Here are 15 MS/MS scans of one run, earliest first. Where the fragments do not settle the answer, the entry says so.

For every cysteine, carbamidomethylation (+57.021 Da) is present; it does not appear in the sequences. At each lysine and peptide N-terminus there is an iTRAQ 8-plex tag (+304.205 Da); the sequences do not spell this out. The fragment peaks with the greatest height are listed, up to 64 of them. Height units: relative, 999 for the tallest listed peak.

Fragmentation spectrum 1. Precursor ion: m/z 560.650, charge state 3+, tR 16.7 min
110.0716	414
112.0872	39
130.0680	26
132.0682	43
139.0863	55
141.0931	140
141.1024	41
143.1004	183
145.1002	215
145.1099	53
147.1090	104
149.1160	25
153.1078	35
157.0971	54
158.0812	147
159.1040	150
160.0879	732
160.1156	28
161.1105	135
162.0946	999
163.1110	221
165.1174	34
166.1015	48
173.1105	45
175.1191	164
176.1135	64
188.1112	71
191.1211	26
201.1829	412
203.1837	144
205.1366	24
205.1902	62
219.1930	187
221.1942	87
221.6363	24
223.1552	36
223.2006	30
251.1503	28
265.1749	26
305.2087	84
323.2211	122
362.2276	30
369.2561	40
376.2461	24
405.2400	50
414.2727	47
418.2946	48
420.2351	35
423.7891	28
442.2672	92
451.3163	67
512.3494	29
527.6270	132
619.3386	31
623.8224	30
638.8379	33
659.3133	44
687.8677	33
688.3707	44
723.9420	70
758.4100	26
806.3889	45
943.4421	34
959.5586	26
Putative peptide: unidentified
Neutral mass: 1678.928 Da

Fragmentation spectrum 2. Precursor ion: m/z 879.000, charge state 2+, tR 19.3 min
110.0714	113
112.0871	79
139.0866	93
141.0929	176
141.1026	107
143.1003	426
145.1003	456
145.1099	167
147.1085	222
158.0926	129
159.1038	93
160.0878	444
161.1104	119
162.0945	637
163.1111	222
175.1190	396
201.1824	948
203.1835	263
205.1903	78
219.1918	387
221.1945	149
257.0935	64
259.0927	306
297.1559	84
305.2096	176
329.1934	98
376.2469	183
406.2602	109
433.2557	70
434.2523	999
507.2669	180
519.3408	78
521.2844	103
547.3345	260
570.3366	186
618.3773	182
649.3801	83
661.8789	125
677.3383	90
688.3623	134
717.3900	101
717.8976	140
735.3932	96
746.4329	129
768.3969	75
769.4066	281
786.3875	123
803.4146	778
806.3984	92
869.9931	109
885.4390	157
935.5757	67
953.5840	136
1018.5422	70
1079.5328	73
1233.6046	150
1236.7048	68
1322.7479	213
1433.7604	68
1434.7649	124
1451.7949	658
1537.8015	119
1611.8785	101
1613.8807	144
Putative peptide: ESKPAQGQFR selected as M+1
Conf.: high
Next best: none in contention
Formula: C63[13C]14H126N22[15N]2O22 | Neutral mass: 1755.985 Da (M+1 peak)
Annotation: 112.0871 Imm-R-NH3, 158.0926 y1-NH3+, 175.1190 y1+, 297.1559 internal PAQ, 305.2096 intact tag, 406.2602 a1+, 434.2523 b1+, 507.2669 y4+, 521.2844 b2+, 661.8789 y9++, 786.3875 y7-NH3+, 803.4146 y7+, 869.9931 precursor-NH3++, 935.5757 b3-H2O+, 953.5840 b3+, 1322.7479 y9+

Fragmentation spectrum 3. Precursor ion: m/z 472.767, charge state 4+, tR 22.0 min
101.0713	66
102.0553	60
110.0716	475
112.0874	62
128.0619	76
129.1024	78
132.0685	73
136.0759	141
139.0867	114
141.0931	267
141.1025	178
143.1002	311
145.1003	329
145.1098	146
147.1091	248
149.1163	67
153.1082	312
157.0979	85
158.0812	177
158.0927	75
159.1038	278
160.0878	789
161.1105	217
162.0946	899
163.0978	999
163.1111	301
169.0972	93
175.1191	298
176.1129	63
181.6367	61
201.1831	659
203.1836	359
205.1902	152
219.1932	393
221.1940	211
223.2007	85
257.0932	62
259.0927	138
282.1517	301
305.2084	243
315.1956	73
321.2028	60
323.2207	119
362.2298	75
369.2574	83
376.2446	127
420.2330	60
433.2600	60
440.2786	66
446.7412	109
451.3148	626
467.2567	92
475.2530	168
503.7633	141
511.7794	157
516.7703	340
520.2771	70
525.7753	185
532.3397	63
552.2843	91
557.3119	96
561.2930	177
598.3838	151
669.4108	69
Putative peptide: RSESQGTAPAFK selected as M+1
Conf.: fairly high
Next best: none in contention
Formula: C68[13C]14H135N23[15N]2O25 | Neutral mass: 1887.039 Da (M+1 peak)
Annotation: 101.0713 Imm-Q, 102.0553 Imm-E, 112.0874 Imm-R-NH3, 305.2084 intact tag, 446.7412 b5++, 451.3148 y1+, 475.2530 b6++, 516.7703 b7-H2O++, 525.7753 b7++, 552.2843 b8-H2O++, 561.2930 b8++, 598.3838 y2+

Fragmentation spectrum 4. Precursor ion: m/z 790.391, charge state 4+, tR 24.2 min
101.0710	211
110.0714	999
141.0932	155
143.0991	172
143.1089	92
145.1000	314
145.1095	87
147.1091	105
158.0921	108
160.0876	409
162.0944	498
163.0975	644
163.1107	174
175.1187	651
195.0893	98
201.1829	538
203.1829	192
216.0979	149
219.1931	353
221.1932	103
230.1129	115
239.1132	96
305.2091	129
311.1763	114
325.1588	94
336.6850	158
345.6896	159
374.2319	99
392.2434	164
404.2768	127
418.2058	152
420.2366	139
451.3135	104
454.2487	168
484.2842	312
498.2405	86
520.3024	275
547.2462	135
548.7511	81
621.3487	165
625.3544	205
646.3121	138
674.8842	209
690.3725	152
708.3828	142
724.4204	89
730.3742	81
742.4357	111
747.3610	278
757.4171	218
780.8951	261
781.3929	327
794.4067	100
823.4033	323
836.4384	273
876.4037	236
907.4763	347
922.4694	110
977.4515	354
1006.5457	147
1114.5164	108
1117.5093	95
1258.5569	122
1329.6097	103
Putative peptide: SQTSQAVTGGHTQIQAGSHTETVEQDR selected as M+1
Conf.: high
Next best: none in contention
Formula: C121[13C]7H209N42[15N]O50 | Neutral mass: 3157.535 Da (M+1 peak)
Annotation: 101.0710 Imm-Q, 110.0714 Imm-H, 158.0921 y1-NH3+, 175.1187 y1+, 195.0893 internal GH, 216.0979 internal SQ, 230.1129 internal QT, 239.1132 internal HT, 392.2434 b1+, 418.2058 y3+, 520.3024 b2+, 547.2462 y4+, 548.7511 y9-H2O++, 621.3487 b3+, 646.3121 y5+, 690.3725 b4-H2O+, 708.3828 b4+, 730.3742 b12++, 747.3610 y6+, 794.4067 b13++, 836.4384 b5+, 876.4037 y7+, 907.4763 b6+, 977.4515 y8+, 1006.5457 b7+, 1114.5164 y9+, 1258.5569 y11+, 1329.6097 y12+

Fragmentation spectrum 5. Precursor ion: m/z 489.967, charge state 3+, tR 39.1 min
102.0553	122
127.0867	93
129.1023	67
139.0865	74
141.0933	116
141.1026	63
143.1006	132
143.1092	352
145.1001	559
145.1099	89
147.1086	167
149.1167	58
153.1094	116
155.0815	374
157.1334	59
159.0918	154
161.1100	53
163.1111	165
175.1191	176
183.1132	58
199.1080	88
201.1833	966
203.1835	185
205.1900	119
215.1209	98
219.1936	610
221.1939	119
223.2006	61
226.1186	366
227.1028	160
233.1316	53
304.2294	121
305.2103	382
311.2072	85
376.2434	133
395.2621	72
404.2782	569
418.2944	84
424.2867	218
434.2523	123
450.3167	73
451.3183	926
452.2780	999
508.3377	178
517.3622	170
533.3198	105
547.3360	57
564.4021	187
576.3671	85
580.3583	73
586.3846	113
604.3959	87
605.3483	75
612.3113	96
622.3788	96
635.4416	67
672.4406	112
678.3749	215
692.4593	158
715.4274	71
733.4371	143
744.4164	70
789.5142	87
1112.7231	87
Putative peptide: FPEPGAIK selected as M+1
Conf.: fairly high
Next best: none in contention
Formula: C55[13C]14H111N15[15N]2O17 | Neutral mass: 1466.879 Da (M+1 peak)
Annotation: 102.0553 Imm-E, 226.1186 internal PGA, 305.2103 intact tag, 395.2621 y5++, 424.2867 a1+, 451.3183 y1+, 452.2780 b1+, 564.4021 y2+, 635.4416 y3+, 678.3749 b3+, 692.4593 y4+, 789.5142 y5+

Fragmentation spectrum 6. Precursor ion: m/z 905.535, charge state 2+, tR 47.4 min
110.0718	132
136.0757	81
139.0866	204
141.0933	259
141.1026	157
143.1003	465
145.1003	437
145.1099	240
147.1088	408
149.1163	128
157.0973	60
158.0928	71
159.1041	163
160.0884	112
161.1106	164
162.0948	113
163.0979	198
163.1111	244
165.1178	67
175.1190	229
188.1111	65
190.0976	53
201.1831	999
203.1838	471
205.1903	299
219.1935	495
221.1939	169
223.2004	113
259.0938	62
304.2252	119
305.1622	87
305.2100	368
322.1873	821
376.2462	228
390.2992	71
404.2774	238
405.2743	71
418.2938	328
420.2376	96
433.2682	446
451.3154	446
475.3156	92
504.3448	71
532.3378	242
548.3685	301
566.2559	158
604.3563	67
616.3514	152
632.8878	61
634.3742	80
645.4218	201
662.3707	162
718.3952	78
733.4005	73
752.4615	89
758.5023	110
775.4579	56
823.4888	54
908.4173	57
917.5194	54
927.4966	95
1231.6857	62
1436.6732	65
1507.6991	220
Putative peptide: QVLLAQAEAEK selected as M+2
Conf.: very low
Next best: QVLLAQ[Deamidated]AEAEK selected as M+1 [very low]
Neutral mass: 1809.055 Da (M+2 peak)
Annotation under the best match: 305.2100 intact tag, 405.2743 a1+, 433.2682 b1+, 451.3154 y1+, 504.3448 a2+, 532.3378 b2+, 645.4218 b3+, 758.5023 b4+

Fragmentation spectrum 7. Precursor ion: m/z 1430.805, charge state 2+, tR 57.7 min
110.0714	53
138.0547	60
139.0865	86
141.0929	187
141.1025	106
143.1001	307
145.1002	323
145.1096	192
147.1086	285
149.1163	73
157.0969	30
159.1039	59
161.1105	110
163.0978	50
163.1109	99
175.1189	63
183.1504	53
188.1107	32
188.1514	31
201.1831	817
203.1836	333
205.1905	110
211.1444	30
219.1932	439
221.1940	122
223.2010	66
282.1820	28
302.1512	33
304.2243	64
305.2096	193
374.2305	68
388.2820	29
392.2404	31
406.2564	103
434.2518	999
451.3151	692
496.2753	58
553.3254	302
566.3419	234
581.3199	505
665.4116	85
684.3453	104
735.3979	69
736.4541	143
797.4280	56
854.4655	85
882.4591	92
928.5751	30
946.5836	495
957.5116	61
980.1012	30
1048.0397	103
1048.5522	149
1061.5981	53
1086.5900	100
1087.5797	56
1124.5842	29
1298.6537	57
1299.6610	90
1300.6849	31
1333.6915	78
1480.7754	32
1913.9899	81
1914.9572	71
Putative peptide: EFPGFLENQKDPLAVDK selected as M+1
Conf.: high
Next best: none in contention
Formula: C110[13C]21H207N30[15N]3O37 | Neutral mass: 2859.595 Da (M+1 peak)
Annotation: 211.1444 internal PL, 282.1820 internal PLA, 305.2096 intact tag, 406.2564 a1+, 434.2518 b1+, 451.3151 y1+, 496.2753 internal PLAVD, 553.3254 a2+, 566.3419 y2+, 581.3199 b2+, 665.4116 y3+, 735.3979 b4+, 736.4541 y4+, 854.4655 a5+, 882.4591 b5+, 928.5751 y6-H2O+, 946.5836 y6+, 957.5116 b11++, 1061.5981 y7+, 1124.5842 b7+, 1913.9899 b11+

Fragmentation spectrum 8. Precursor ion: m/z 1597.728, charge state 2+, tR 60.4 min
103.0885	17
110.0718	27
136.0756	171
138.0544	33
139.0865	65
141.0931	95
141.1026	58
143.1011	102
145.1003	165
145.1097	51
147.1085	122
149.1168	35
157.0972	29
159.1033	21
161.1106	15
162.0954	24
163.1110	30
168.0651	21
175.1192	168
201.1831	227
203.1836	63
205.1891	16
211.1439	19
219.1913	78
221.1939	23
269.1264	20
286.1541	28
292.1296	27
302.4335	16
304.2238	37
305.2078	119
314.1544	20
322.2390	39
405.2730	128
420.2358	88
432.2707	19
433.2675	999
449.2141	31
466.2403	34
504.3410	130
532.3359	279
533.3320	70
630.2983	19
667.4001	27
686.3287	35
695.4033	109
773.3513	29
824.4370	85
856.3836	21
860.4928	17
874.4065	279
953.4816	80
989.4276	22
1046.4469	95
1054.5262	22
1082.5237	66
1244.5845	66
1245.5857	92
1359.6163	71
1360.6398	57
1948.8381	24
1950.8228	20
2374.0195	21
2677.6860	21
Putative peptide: QVYEEEYGSSLEDDVVGDTSGYYQR selected as M+2
Conf.: high
Next best: none in contention
Formula: C131[13C]7H202N33[15N]O53 | Neutral mass: 3193.441 Da (M+2 peak)
Annotation: 136.0756 Imm-Y, 157.0972 internal VG, 175.1192 y1+, 286.1541 y2-NH3+, 292.1296 internal YQ, 405.2730 a1+, 433.2675 b1+, 449.2141 y3-NH3+, 466.2403 y3+, 504.3410 a2+, 532.3359 b2+, 667.4001 a3+, 686.3287 y5+, 695.4033 b3+, 773.3513 y6+, 824.4370 b4+, 856.3836 y7-H2O+, 874.4065 y7+, 953.4816 b5+, 989.4276 y8+, 1046.4469 y9+, 1054.5262 a6+, 1082.5237 b6+, 1244.5845 y11+, 1245.5857 b7+, 1359.6163 y12+, 1948.8381 b14+

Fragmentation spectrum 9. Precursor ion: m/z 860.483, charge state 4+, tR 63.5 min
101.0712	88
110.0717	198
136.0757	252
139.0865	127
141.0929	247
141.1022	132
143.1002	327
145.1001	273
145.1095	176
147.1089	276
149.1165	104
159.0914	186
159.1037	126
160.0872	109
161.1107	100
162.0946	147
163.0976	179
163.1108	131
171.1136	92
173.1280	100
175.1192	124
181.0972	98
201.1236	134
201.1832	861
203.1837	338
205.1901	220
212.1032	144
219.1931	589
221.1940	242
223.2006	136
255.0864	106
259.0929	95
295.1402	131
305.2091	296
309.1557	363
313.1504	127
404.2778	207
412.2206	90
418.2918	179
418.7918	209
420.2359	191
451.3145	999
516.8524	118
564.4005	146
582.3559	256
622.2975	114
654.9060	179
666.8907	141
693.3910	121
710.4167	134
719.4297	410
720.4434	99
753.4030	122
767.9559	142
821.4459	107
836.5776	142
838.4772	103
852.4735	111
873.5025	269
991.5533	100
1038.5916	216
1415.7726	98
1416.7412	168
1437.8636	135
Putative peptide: VKPVFEEPPNPTN[Deamidated]VEISLQQMK selected as M+1
Conf.: low
Next best: VKPVFEEPPNPTNVEISLQQMK selected as M+2 [very low]
Neutral mass: 3437.903 Da (M+1 peak)
Annotation under the best match: 101.0712 Imm-Q, 295.1402 internal NPT-H2O, 305.2091 intact tag, 309.1557 internal PPN, 313.1504 internal NPT, 404.2778 b1+, 418.7918 b2++, 451.3145 y1+, 516.8524 b4++, 582.3559 y2+, 654.9060 b6++, 693.3910 y3-NH3+, 710.4167 y3+, 719.4297 b7++, 767.9559 b8++, 821.4459 y4-NH3+, 836.5776 b2+, 838.4772 y4+, 873.5025 b10++, 1038.5916 y6+, 1437.8636 b7+

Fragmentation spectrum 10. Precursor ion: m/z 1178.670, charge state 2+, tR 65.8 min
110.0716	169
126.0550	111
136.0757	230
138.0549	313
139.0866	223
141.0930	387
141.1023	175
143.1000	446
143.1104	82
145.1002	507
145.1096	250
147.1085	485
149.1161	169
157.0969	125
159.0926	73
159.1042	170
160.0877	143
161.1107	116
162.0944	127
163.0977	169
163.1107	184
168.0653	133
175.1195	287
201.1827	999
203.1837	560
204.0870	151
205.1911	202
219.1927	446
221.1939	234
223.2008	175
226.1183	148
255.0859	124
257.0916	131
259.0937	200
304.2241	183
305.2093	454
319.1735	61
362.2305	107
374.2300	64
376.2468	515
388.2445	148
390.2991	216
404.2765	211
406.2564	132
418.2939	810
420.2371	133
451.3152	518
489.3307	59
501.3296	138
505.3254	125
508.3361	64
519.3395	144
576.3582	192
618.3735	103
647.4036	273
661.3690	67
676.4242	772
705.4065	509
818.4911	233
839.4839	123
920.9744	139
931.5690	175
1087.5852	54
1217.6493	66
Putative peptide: ITADLLSNGIDVYPQK selected as M+1
Conf.: fairly high
Next best: none in contention
Formula: C92[13C]14H175N25[15N]2O32 | Neutral mass: 2355.325 Da (M+1 peak)
Annotation: 136.0757 Imm-Y, 305.2093 intact tag, 390.2991 a1+, 418.2939 b1+, 451.3152 y1+, 501.3296 b2-H2O+, 519.3395 b2+, 676.4242 y3+, 705.4065 b4+, 818.4911 b5+, 839.4839 y4+, 931.5690 b6+

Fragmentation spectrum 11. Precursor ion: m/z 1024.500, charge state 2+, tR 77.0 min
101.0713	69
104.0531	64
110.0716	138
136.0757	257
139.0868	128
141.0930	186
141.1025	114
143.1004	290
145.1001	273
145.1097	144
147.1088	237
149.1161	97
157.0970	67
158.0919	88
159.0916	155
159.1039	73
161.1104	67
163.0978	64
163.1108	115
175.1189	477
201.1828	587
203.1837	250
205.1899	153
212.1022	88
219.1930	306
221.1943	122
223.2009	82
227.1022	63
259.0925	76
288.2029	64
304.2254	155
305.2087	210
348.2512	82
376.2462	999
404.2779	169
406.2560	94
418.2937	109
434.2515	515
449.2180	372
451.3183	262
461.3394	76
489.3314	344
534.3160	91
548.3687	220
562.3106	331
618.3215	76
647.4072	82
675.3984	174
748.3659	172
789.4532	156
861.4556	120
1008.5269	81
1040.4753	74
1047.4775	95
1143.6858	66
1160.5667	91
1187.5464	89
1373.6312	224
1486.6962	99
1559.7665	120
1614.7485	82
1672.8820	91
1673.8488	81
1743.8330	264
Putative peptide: none found
Neutral mass: 2046.985 Da

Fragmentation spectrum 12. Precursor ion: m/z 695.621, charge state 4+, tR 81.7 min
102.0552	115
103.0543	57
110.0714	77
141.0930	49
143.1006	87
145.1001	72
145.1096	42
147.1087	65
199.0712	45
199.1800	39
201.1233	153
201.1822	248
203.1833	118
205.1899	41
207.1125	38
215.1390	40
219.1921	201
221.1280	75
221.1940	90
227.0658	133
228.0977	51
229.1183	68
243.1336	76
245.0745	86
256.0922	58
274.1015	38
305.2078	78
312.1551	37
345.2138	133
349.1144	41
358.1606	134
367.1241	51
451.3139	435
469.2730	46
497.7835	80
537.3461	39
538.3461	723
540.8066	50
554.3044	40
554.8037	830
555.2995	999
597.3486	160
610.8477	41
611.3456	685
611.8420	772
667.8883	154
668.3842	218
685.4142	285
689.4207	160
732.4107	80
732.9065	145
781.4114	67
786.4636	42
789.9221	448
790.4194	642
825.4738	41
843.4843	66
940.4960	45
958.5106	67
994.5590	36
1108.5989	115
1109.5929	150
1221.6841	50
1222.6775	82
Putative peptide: RLDFTGNLIEDIEDGTFSK selected as M+1
Conf.: fairly high
Next best: none in contention
Formula: C109[13C]14H196N30[15N]2O40 | Neutral mass: 2778.455 Da (M+1 peak)
Annotation: 102.0552 Imm-E, 201.1233 internal LD-CO, 215.1390 internal IE-CO, 227.0658 internal ED-H2O, 229.1183 internal LD, 243.1336 internal IE, 245.0745 internal ED, 256.0922 internal DGT-H2O, 274.1015 internal DGT, 345.2138 b3++, 358.1606 internal IED, 451.3139 y1+, 469.2730 b5++, 497.7835 b6++, 538.3461 y2+, 554.8037 b7++, 611.3456 b8++, 611.8420 b8++ isotope, 667.8883 b9++, 668.3842 y3-NH3+, 685.4142 y3+, 689.4207 b3+, 732.4107 b10++, 732.9065 b10++ isotope, 781.4114 b11-NH3++, 786.4636 y4+, 789.9221 b11++, 790.4194 b11++ isotope, 825.4738 y5-H2O+, 843.4843 y5+, 940.4960 y6-H2O+, 958.5106 y6+, 994.5590 b6+, 1108.5989 b7+, 1109.5929 b7+ isotope, 1221.6841 b8+, 1222.6775 b8+ isotope

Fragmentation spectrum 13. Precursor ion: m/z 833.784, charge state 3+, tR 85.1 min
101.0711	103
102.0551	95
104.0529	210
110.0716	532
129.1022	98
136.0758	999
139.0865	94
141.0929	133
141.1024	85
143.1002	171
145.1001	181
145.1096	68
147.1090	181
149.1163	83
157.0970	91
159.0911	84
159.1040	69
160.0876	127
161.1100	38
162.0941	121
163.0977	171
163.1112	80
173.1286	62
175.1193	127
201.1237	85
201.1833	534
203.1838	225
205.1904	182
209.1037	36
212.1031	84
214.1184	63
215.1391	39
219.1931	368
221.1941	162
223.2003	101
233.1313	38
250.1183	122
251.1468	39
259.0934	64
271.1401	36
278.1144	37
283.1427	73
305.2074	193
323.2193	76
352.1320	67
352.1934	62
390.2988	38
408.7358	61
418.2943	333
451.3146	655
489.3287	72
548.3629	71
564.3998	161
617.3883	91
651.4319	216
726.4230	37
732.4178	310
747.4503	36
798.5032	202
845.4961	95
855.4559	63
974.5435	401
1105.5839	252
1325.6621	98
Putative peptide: IAQDLEMYGVNYFSIK
Conf.: high
Next best: none in contention
Formula: C101[13C]14H179N25[15N]2O32S | Neutral mass: 2498.330 Da
Annotation: 101.0711 Imm-Q, 102.0551 Imm-E, 104.0529 Imm-M, 129.1022 internal GV-CO, 136.0758 Imm-Y, 157.0970 internal GV, 173.1286 internal SI-CO, 201.1237 internal SI, 214.1184 internal VN, 250.1183 internal NY-CO, 271.1401 internal GVN, 278.1144 internal NY, 352.1320 internal MYG, 390.2988 a1+, 418.2943 b1+, 451.3146 y1+, 489.3287 b2+, 564.3998 y2+, 617.3883 b3+, 651.4319 y3+, 732.4178 b4+, 798.5032 y4+, 845.4961 b5+, 974.5435 b6+, 1105.5839 b7+, 1325.6621 b9+

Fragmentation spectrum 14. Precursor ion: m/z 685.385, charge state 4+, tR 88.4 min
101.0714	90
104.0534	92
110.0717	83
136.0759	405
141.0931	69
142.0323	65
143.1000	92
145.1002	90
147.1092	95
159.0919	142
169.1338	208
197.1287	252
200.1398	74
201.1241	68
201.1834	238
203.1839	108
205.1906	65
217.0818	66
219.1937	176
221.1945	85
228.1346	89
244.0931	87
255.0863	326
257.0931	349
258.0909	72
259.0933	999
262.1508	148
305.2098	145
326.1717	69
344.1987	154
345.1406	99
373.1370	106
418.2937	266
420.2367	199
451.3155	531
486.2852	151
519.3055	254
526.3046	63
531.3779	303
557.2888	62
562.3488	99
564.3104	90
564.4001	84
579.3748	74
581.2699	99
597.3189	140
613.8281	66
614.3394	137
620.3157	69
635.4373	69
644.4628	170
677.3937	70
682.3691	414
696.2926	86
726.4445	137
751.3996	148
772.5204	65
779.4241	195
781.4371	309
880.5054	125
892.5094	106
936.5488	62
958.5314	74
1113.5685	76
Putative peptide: DVYVVTDQIPVFVTMFQK selected as M+1
Conf.: high
Next best: none in contention
Formula: C114[13C]14H201N27[15N]2O34S | Neutral mass: 2737.511 Da (M+1 peak)
Annotation: 101.0714 Imm-Q, 104.0534 Imm-M, 136.0759 Imm-Y, 305.2098 intact tag, 344.1987 internal PVF, 345.1406 internal TDQ, 420.2367 b1+, 451.3155 y1+, 519.3055 b2+, 562.3488 y2-NH3+, 579.3748 y2+, 682.3691 b3+, 726.4445 y3+, 781.4371 b4+, 880.5054 b5+, 958.5314 y5+

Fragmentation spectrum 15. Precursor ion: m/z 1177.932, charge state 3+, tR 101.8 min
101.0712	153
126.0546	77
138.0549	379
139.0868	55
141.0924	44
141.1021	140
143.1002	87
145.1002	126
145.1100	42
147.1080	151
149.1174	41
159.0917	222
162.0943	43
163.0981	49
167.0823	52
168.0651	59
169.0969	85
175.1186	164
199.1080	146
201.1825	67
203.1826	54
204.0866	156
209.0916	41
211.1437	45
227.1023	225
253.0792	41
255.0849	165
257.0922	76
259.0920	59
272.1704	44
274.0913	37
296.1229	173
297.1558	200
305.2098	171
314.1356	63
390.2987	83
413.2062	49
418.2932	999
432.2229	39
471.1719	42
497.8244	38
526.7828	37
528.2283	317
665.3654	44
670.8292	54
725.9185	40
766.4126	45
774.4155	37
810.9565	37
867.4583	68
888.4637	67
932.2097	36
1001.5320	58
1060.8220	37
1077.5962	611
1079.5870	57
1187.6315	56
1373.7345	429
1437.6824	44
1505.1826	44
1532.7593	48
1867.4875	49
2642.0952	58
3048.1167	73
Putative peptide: IPEDEIWQSEPESVDVPAQPITTTFLER selected as M+1
Conf.: fairly high
Next best: IPEDEIWQ[Deamidated]SEPESVDVPAQPITTTFLER [very low]
Formula: C151[13C]7H244N37[15N]O53 | Neutral mass: 3530.774 Da (M+1 peak)
Annotation under the best match: 101.0712 Imm-Q, 159.0917 Imm-W, 175.1186 y1+, 296.1229 internal SEP-H2O, 297.1558 internal PAQ, 314.1356 internal SEP, 390.2987 a1+, 413.2062 internal PESV, 418.2932 b1+, 471.1719 internal PEDE, 528.2283 internal PESVD, 665.3654 y5+, 766.4126 y6+, 867.4583 y7+, 888.4637 b5+, 1001.5320 b6+, 1077.5962 y9+, 1187.6315 b7+, 1373.7345 y12+

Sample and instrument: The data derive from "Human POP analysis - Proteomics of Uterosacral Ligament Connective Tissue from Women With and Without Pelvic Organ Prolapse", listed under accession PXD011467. The sample was sourced from Homo sapiens. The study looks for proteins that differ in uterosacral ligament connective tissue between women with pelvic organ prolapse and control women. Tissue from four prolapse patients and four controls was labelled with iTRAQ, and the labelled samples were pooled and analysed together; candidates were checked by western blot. Recorded for this sample: material: uterosacral ligament connective tissue. Digestion was done with trypsin. Instrument for these spectra: Q Exactive.